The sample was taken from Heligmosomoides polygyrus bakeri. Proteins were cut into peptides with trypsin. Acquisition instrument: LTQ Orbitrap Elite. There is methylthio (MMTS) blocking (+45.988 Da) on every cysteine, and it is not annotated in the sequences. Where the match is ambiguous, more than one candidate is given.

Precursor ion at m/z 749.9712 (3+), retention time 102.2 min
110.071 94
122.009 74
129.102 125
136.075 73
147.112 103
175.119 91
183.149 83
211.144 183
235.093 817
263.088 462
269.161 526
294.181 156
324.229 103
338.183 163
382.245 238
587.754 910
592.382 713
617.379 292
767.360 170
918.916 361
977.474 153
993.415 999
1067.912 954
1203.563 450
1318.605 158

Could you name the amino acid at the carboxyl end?
That is lysine (K).

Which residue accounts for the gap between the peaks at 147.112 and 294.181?
The spacing of 147.069 matches phenylalanine (F), whose residue mass is 147.068.

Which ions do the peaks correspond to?
y1 147.11 | y2 294.18 | y8 977.47 | y10 1203.56 | y13(2+) 767.36 | y16(2+) 918.92 | y17(2+) 993.42 | y18(2+) 1067.91 | b2 263.09 | y1-H2O 129.10 | a2 235.09 | H immonium 110.07

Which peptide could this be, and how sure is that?
ICCSTDSKDPECQGLHVFK, probability 99%